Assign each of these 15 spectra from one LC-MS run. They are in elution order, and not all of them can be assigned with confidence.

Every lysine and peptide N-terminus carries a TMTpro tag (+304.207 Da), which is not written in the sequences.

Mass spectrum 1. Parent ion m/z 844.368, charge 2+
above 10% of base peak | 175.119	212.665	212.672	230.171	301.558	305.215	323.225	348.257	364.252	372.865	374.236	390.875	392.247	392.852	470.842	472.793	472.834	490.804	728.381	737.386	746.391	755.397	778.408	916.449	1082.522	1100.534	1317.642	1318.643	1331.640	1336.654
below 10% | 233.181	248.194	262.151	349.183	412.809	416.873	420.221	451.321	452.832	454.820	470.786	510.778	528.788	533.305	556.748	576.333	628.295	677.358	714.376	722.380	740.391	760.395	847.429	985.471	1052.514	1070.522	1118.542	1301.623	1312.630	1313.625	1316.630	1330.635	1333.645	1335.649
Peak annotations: {"175.119": "y1", "262.151": "y2", "349.183": "y3", "420.221": "y4", "533.305": "y5", "677.358": "y7", "778.408": "y8", "392.247": "b1", "576.333": "b3", "760.395": "y8-H2O", "847.429": "y9-H3PO4", "364.252": "a1", "305.215": "intact tag"}
Possible identities:
  SPSS(ph)S(ph)TGSIASSR (confidence 0.75)
  SPSS(ph)ST(ph)GSIASSR (confidence 0.15)
Positional isomers that this scan does not fully resolve.
Source protein: Disintegrin and metalloproteinase domain-containing protein 22 (Adam22, Q9R1V6) | Location: 864-876 | Organism: Mus musculus

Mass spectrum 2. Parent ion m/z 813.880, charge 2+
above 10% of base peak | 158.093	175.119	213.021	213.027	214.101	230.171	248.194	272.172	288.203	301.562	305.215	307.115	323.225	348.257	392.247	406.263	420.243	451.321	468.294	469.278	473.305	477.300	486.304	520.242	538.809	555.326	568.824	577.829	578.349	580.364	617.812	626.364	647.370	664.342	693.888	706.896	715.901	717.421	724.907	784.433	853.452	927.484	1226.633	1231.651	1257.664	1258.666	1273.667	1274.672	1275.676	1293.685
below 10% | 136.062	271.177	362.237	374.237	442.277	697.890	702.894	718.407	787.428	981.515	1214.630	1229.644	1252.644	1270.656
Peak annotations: {"175.119": "y1", "288.203": "y2", "486.304": "y4", "406.263": "b1", "477.300": "b2", "578.349": "b3", "158.093": "y1-NH3", "271.177": "y2-NH3", "468.294": "y4-H2O", "469.278": "y4-NH3", "555.326": "y5-H3PO4", "626.364": "y6-H3PO4", "784.433": "y8-H3PO4", "647.370": "b4-H3PO4", "718.407": "b5-H3PO4", "305.215": "intact tag"}
Possible identities:
  TATS(ph)ASAS(ph)PTLR (confidence 0.95)
Chemical formula: C55[13C]7H110N16[15N]2O28P2 | Monoisotopic mass: 1625.7388 Da | Source protein: Auxilin (Dnajc6, Q80TZ3) | Location: 588-599 | Organism: Mus musculus

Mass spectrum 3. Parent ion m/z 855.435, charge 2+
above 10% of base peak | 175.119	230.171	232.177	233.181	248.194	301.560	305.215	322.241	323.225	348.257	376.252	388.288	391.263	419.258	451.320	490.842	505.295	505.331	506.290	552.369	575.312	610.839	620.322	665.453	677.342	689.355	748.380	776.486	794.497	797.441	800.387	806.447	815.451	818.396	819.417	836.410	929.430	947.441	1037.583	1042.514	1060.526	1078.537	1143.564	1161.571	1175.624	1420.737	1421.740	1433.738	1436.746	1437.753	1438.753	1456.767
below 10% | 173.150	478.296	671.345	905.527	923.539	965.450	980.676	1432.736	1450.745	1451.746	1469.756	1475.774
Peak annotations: {"451.320": "y1", "552.369": "y2", "665.453": "y3", "794.497": "y4", "923.539": "y5", "1037.583": "y6", "419.258": "b1", "506.290": "b2", "776.486": "y4-H2O", "905.527": "y5-H2O", "575.312": "b3-H3PO4", "689.355": "b4-H3PO4", "818.396": "b5-H3PO4", "947.441": "b6-H3PO4", "1060.526": "b7-H3PO4", "1161.571": "b8-H3PO4", "391.263": "a1", "478.296": "a2", "806.447": "precursor-H3PO4++", "305.215": "intact tag"}
Possible identities:
  NSS(ph)NEELTK (confidence 0.98)
Chemical formula: C56[13C]14H119N14[15N]4O28P | Monoisotopic mass: 1708.8530 Da | Source protein: F-BAR domain only protein 2 (Fcho2, Q3UQN2) | Location: 401-409 | Organism: Mus musculus

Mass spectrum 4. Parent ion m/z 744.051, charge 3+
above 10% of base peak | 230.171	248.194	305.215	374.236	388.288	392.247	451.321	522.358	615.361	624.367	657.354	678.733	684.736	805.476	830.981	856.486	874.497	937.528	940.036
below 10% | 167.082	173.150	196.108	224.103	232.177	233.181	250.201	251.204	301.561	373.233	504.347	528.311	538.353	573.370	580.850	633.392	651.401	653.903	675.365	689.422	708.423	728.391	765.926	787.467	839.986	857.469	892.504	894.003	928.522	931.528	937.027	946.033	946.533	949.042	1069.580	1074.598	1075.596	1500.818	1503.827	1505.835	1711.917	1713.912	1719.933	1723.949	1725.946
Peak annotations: {"451.321": "y1", "522.358": "y2", "651.401": "y3", "708.423": "y4", "805.476": "y5", "504.347": "y2-H2O", "633.392": "y3-H2O", "787.467": "y5-H2O", "874.497": "y6-H3PO4", "653.903": "y7-H3PO4++", "689.422": "y8-H3PO4++", "830.981": "y11-H3PO4++", "528.311": "b3-H3PO4", "657.354": "b4-H3PO4", "728.391": "b5-H3PO4", "580.850": "b6-H3PO4++", "305.215": "intact tag"}
Possible identities:
  S(ph)PGEAKS(ph)PGEAK (confidence 0.99)
Chemical formula: C72[13C]21H157N17[15N]6O34P2 | Monoisotopic mass: 2229.1265 Da | Source protein: Neurofilament heavy polypeptide (Nefh, P19246) | Organism: Mus musculus

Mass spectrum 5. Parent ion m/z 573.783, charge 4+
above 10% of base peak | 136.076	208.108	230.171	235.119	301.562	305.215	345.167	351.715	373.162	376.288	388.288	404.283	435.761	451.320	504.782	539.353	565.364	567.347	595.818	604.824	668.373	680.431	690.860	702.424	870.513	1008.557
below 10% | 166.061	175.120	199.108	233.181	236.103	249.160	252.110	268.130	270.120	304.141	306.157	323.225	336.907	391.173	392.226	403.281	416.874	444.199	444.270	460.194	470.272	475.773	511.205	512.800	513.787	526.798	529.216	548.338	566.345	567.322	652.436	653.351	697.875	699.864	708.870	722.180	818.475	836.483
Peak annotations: {"451.320": "y1", "565.364": "y2", "702.424": "y3", "351.715": "y3++", "870.513": "y5", "435.761": "y5++", "404.283": "b1", "567.347": "b2", "680.431": "b3", "548.338": "y2-NH3", "470.272": "y6-H3PO4++", "513.787": "y7-H3PO4++", "836.483": "b5-H3PO4", "376.288": "a1", "539.353": "a2", "652.436": "a3", "235.119": "internal-PH", "252.110": "internal-HN", "306.157": "internal-PAH", "136.076": "Y immonium", "305.215": "intact tag"}
Possible identities:
  VYISS(ph)PHSS(ph)PAHNK (confidence 0.80)
  VYIS(ph)SPHSS(ph)PAHNK (confidence 0.15)
Positional isomers that this scan does not fully resolve.
Source protein: WD repeat-containing protein 11 (Wdr11, Q8K1X1) | Location: 201-214 | Organism: Mus musculus

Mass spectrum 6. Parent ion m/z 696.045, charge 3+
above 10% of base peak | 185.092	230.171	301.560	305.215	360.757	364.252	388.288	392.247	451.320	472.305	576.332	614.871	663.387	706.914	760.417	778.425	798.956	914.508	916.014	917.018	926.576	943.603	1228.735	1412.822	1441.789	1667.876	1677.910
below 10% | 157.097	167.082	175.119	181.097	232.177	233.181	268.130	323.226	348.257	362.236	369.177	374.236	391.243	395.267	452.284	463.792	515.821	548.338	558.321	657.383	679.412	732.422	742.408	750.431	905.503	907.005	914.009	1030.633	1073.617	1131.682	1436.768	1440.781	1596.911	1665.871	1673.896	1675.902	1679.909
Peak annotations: {"451.320": "y1", "360.757": "y3++", "392.247": "b1", "576.332": "b3", "760.417": "b5", "395.267": "y4-H3PO4++", "943.603": "y6-H3PO4", "472.305": "y6-H3PO4++", "1030.633": "y7-H3PO4", "515.821": "y7-H3PO4++", "1131.682": "y8-H3PO4", "1228.735": "y9-H3PO4", "614.871": "y9-H3PO4++", "1412.822": "y11-H3PO4", "706.914": "y11-H3PO4++", "750.431": "y12-H3PO4++", "1596.911": "y13-H3PO4", "798.956": "y13-H3PO4++", "558.321": "b3-H2O", "742.408": "b5-H2O", "364.252": "a1", "548.338": "a3", "732.422": "a5", "663.387": "precursor-H3PO4+++", "157.097": "internal-PS-CO", "167.082": "internal-PS-H2O", "185.092": "internal-PS", "369.177": "internal-PSPS", "305.215": "intact tag"}
Possible identities:
  SPSPSPTSPGS(ph)LRK (confidence 0.99)
Chemical formula: C75[13C]14H151N20[15N]4O30P | Monoisotopic mass: 2085.1117 Da | Source protein: Serine/threonine-protein kinase DCLK1 (Dclk1, Q9JLM8) | Location: 330-343 | Organism: Mus musculus

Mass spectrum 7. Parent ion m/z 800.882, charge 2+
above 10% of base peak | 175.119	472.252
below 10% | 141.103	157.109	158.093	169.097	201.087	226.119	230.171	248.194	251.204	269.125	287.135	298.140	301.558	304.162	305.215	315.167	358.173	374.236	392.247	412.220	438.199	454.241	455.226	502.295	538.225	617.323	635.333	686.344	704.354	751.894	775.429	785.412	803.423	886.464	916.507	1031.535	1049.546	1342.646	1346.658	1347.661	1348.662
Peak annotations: {"175.119": "y1", "304.162": "y2", "472.252": "y4", "886.464": "y8", "157.109": "y1-H2O", "158.093": "y1-NH3", "287.135": "y2-NH3", "358.173": "y3-NH3", "454.241": "y4-H2O", "455.226": "y4-NH3", "502.295": "b2-H3PO4", "617.323": "b3-H3PO4", "704.354": "b4-H3PO4", "803.423": "b5-H3PO4", "916.507": "b6-H3PO4", "1031.535": "b7-H3PO4", "751.894": "precursor-H3PO4++", "141.103": "internal-PA-CO", "169.097": "internal-PA", "201.087": "internal-AE", "298.140": "internal-PAE", "305.215": "intact tag"}
Possible identities:
  S(ph)QDSVLDPAER (confidence 0.90)
  SQDS(ph)VLDPAER (confidence 0.10)
Positional isomers that this scan does not fully resolve.
Chemical formula: C57[13C]7H107N16[15N]2O27P | Monoisotopic mass: 1599.7466 Da | Source protein: Microtubule-actin cross-linking factor 1, isoforms 1/2/3/4 (Macf1, Q9QXZ0) | Location: 57-67 | Organism: Mus musculus

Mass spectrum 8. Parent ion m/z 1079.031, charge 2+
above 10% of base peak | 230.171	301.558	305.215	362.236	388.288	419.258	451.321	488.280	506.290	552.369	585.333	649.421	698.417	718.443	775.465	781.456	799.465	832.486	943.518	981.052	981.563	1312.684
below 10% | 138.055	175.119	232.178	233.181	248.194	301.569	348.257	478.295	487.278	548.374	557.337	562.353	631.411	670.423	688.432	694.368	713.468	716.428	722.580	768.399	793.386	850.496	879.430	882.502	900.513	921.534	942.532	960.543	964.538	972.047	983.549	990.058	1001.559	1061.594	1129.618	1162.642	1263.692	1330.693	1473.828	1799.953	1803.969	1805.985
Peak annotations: {"451.321": "y1", "552.369": "y2", "649.421": "y3", "362.236": "b1", "419.258": "b2", "631.411": "y3-H2O", "718.443": "y4-H3PO4", "775.465": "y5-H3PO4", "832.486": "y6-H3PO4", "960.543": "y7-H3PO4", "1061.594": "y8-H3PO4", "1162.642": "y9-H3PO4", "1263.692": "y10-H3PO4", "1473.828": "y12-H3PO4", "488.280": "b3-H3PO4", "585.333": "b4-H3PO4", "698.417": "b5-H3PO4", "799.465": "b6-H3PO4", "879.430": "b6-H2O", "900.513": "b7-H3PO4", "1001.559": "b8-H3PO4", "1129.618": "b9-H3PO4", "305.215": "intact tag"}
Possible identities:
  GGS(ph)PLTTTQGGS(ph)PTK (confidence 0.98)
Chemical formula: C73[13C]14H149N19[15N]4O35P2 | Monoisotopic mass: 2156.0413 Da | Source protein: Catenin delta-2 (Ctnnd2, O35927) | Location: 262-276 | Organism: Mus musculus

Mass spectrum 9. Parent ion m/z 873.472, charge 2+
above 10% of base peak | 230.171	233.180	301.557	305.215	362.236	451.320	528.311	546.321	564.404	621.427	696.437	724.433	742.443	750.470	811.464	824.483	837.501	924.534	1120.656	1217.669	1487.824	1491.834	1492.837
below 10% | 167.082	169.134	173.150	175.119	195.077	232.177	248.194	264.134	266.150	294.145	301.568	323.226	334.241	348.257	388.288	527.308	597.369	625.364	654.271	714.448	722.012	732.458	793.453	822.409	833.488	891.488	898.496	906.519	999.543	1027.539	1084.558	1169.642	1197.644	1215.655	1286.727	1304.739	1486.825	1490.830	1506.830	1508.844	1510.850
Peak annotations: {"451.320": "y1", "564.404": "y2", "621.427": "y3", "750.470": "y4", "837.501": "y5", "924.534": "y6", "1120.656": "y8", "362.236": "b1", "822.409": "b5", "732.458": "y4-H2O", "906.519": "y6-H2O", "1286.727": "y10-H3PO4", "528.311": "b3-H3PO4", "625.364": "b4-H3PO4", "724.433": "b5-H3PO4", "811.464": "b6-H3PO4", "898.496": "b7-H3PO4", "1027.539": "b8-H3PO4", "1084.558": "b9-H3PO4", "1197.644": "b10-H3PO4", "334.241": "a1", "824.483": "precursor-H3PO4++", "305.215": "intact tag"}
Possible identities:
  GPS(ph)PVSSEGIK (confidence 0.99)
Chemical formula: C61[13C]14H127N14[15N]4O26P | Monoisotopic mass: 1744.9258 Da | Source protein: Solute carrier family 12 member 5 (Slc12a5, Q91V14) | Location: 1042-1052 | Organism: Mus musculus

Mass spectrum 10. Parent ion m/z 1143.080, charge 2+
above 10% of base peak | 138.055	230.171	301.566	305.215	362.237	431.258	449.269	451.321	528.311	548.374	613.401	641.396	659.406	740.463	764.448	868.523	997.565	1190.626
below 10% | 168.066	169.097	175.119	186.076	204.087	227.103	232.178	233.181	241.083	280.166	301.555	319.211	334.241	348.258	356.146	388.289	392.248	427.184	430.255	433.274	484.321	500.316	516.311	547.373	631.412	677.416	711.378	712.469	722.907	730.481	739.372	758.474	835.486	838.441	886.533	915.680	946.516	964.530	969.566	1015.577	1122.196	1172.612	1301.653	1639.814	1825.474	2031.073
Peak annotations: {"451.321": "y1", "548.374": "y2", "677.416": "y3", "764.448": "y4", "835.486": "y5", "964.530": "y6", "1190.626": "y8", "362.237": "b1", "739.372": "b4", "838.441": "b5", "659.406": "y3-H2O", "946.516": "y6-H2O", "1172.612": "y8-H2O", "1301.653": "y9-H2O", "431.258": "b2-H3PO4", "528.311": "b3-H3PO4", "641.396": "b4-H3PO4", "740.463": "b5-H3PO4", "868.523": "b6-H3PO4", "997.565": "b7-H3PO4", "1639.814": "b13-H3PO4", "334.241": "a1", "711.378": "a4", "227.103": "internal-EP", "356.146": "internal-EPE", "427.184": "internal-PEEA", "305.215": "intact tag"}
Possible identities:
  GS(ph)PIVQEPEEASEPK (confidence 0.99)
Chemical formula: C84[13C]14H160N19[15N]4O36P | Monoisotopic mass: 2284.1485 Da | Source protein: Ankyrin-2 (Ank2, Q8C8R3) | Location: 3763-3777 | Organism: Mus musculus

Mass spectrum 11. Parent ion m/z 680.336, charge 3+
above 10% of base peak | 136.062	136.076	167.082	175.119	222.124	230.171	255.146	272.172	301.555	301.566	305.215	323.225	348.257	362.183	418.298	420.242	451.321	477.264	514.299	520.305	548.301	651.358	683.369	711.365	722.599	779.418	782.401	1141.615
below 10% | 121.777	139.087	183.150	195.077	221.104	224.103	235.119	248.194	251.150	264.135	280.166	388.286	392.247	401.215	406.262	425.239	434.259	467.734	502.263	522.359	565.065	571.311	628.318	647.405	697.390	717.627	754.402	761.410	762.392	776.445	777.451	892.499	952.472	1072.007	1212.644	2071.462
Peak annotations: {"175.119": "y1", "272.172": "y2", "401.215": "y3", "514.299": "y4", "651.358": "y5", "779.418": "y6", "892.499": "y7", "420.242": "b1", "477.264": "b2", "548.301": "b3", "711.365": "b4", "782.401": "b5", "255.146": "y2-NH3", "761.410": "y6-H2O", "762.392": "y6-NH3", "952.472": "b7-H3PO4", "392.247": "a1", "520.305": "a3", "683.369": "a4", "754.402": "a5", "251.150": "internal-HL", "136.076": "Y immonium", "305.215": "intact tag"}
Possible identities:
  DGAYATS(ph)PLQHLEPR (confidence 0.85)
  DGAYAT(ph)SPLQHLEPR (confidence 0.15)
Positional isomers that this scan does not fully resolve.
Chemical formula: C80[13C]7H137N22[15N]2O30P | Monoisotopic mass: 2037.9846 Da | Source protein: RIKEN cDNA B630019K06 gene (B630019K06Rik, Q7TNS5) | Location: 91-105 | Organism: Mus musculus

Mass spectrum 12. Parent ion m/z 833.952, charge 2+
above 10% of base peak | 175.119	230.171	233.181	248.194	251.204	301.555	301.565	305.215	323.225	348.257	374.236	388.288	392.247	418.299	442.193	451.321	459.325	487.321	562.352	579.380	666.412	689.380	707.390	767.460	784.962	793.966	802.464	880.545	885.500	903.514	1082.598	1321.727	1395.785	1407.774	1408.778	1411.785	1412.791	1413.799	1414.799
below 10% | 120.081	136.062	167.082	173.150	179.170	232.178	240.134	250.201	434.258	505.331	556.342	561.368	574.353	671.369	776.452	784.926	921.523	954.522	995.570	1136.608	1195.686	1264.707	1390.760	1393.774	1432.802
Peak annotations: {"451.321": "y1", "579.380": "y2", "666.412": "y3", "767.460": "y4", "880.545": "y5", "995.570": "y6", "1082.598": "y7", "1195.686": "y8", "561.368": "y2-H2O", "562.352": "y2-NH3", "487.321": "b2-H3PO4", "574.353": "b3-H3PO4", "689.380": "b4-H3PO4", "802.464": "b5-H3PO4", "903.514": "b6-H3PO4", "784.962": "precursor-H3PO4++", "305.215": "intact tag"}
Possible identities:
  S(ph)LSDLTSQK (confidence 0.50)
  SLS(ph)DLTSQK (confidence 0.45)
Positional isomers that this scan does not fully resolve.

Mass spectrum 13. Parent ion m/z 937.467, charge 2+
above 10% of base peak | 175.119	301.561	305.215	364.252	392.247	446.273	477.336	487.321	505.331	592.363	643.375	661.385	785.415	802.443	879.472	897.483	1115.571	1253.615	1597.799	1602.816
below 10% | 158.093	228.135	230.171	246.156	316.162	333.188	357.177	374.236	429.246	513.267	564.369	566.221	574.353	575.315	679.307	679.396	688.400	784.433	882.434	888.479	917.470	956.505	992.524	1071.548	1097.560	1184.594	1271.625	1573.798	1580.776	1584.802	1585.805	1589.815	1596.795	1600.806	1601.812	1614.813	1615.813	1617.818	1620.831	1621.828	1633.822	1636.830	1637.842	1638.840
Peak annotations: {"175.119": "y1", "246.156": "y2", "333.188": "y3", "446.273": "y4", "575.315": "y5", "688.400": "y6", "802.443": "y7", "917.470": "y8", "1115.571": "y10", "392.247": "b1", "505.331": "b2", "592.363": "b3", "158.093": "y1-NH3", "316.162": "y3-NH3", "429.246": "y4-NH3", "784.433": "y7-H2O", "785.415": "y7-NH3", "1097.560": "y10-H2O", "1184.594": "y11-H3PO4", "1271.625": "y12-H3PO4", "487.321": "b2-H2O", "574.353": "b3-H2O", "661.385": "b4-H3PO4", "364.252": "a1", "477.336": "a2", "564.369": "a3", "888.479": "precursor-H3PO4++", "228.135": "internal-NL", "357.177": "internal-NLE", "305.215": "intact tag"}
Possible identities:
  SLSS(ph)PTDNLELSAR (confidence 0.98)
Chemical formula: C69[13C]7H130N19[15N]2O31P | Monoisotopic mass: 1872.9155 Da | Source protein: ARF GTPase-activating protein GIT1 (Git1, Q68FF6) | Location: 368-381 | Organism: Mus musculus

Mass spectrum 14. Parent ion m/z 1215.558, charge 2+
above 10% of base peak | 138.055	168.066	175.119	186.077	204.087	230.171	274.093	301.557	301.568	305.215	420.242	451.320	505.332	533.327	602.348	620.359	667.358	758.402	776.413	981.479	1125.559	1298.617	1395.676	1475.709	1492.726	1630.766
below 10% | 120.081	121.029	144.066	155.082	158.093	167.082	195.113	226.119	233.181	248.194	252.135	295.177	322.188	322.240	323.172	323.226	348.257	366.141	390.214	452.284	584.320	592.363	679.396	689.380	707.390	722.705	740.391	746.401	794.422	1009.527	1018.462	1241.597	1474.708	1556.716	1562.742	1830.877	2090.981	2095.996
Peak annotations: {"175.119": "y1", "322.188": "y2", "584.320": "y4", "1556.716": "y13", "420.242": "b1", "533.327": "b2", "620.359": "b3", "707.390": "b4", "158.093": "y1-NH3", "667.358": "y5-CH4SO", "981.479": "y8-CH4SO", "1241.597": "y10-CH4SO", "1298.617": "y11-CH4SO", "1395.676": "y12-CH4SO", "1492.726": "y13-CH4SO", "602.348": "b3-H2O", "689.380": "b4-H2O", "776.413": "b5-H3PO4", "505.332": "a2", "592.363": "a3", "679.396": "a4", "252.135": "internal-PPG", "120.081": "F immonium", "305.215": "intact tag"}
Possible identities:
  DLSSS(ph)PPGPYGQEM(ox)YVFR (confidence 0.75)
  DLSSSPPGPY(ph)GQEM(ox)YVFR (confidence 0.10)
Positional isomers that this scan does not fully resolve.
Source protein: 5'-AMP-activated protein kinase subunit beta-2 (Prkab2, Q6PAM0) | Location: 179-196 | Organism: Mus musculus

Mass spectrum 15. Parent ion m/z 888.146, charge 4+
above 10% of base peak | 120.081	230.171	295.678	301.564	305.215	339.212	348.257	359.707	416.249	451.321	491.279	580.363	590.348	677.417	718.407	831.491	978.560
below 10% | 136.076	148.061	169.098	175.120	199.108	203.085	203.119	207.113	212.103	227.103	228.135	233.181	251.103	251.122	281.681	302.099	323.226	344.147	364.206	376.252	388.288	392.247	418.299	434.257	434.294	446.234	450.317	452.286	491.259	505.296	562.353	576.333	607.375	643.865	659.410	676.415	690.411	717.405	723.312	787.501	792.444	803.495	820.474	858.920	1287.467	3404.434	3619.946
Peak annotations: {"451.321": "y1", "580.363": "y2", "677.417": "y3", "339.212": "y3++", "792.444": "y4", "376.252": "b1", "491.279": "b2", "590.348": "b3", "718.407": "b4", "831.491": "b5", "978.560": "b6", "434.294": "y1-NH3", "281.681": "y2-H2O++", "659.410": "y3-H2O", "348.257": "a1", "562.353": "a3", "690.411": "a4", "803.495": "a5", "199.108": "internal-PE-CO", "203.085": "internal-MA", "227.103": "internal-PE", "228.135": "internal-VQ", "251.103": "internal-YS", "302.099": "internal-ADD", "120.081": "F immonium", "136.076": "Y immonium", "305.215": "intact tag"}
Possible identities:
  ADVQLFMADDAYSHHS(ph)GVDY(ph)ADPEK (confidence 0.25)
  ADVQLFMADDAYS(ph)HHSGVDY(ph)ADPEK (confidence 0.20)
  ADVQLFMADDAYS(ph)HHS(ph)GVDYADPEK (confidence 0.15)
  ADVQLFMADDAY(ph)SHHSGVDY(ph)ADPEK (confidence 0.10)
  anything else (confidence 0.30)
Positional isomers that this scan does not fully resolve.

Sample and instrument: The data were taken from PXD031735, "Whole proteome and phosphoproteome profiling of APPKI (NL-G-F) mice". Source organism: Mus musculus. Brain proteome and phosphoproteome of APP knock-in (NL-G-F) mice were profiled with TMT labelling and compared with wild type controls to understand molecular changes in amyloid pathology. Recorded for this sample: material: brain. enzyme=trypsin. Spectra from Q Exactive HF, fragmentation method HCD.